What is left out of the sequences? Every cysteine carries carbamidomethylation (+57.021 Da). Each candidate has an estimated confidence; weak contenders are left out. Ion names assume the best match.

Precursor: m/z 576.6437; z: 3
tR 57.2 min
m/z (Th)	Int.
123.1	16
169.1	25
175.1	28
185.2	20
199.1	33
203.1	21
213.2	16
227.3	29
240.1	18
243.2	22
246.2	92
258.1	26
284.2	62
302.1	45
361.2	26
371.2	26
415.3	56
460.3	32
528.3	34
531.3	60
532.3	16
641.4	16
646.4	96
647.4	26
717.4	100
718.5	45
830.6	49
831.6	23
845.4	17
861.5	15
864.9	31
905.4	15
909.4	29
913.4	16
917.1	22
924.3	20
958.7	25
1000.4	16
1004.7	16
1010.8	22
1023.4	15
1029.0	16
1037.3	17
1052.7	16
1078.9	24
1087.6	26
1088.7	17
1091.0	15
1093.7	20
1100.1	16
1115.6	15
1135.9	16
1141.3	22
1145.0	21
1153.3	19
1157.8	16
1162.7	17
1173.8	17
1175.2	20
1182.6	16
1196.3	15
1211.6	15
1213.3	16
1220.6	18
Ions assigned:
y(2)	246.2
y(3)	361.2
y(4)	460.3
y(5)	531.3
y(6)	646.4
y(7)	717.4
y(8)	830.6
y(9)	958.7
y(10)	1087.6
b(2)	203.1
b(3)	302.1
b(4)	415.3
b(5)	528.3
b(6)	641.4
b(2)-18	185.2
b(3)-18	284.2
y(1) or a(2)	175.1
y(5) iso1	532.3
y(6) iso1	647.4
y(7) iso1	718.5
y(8) iso1	831.6
y(10) iso1	1088.7
Top hit: DSVLIIEQLADAVDAR
Confidence: confident
Chemical formula: C74H126N20O27 | Theoretical neutral mass: 1726.9101 Da | Error: -0.5 ppm | Backbone bonds with an ion: 13 of 15 | Residues whose order the peaks leave open: D1-S2, A15-R16

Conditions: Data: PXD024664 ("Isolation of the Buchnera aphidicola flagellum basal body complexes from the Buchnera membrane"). The sample derives from Buchnera aphidicola str. APS (Acyrthosiphon pisum). Sample details: strain: APS (symbiont of Acyrthosiphon pisum); material: Buchnera cells isolated from pea aphids; host: Acyrthosiphon pisum line LSR1, 4th instar. Digestion of the proteins employed trypsin. Mass spectrometer used: Orbitrap Fusion. Fragment m/z values are accurate only to about 0.5.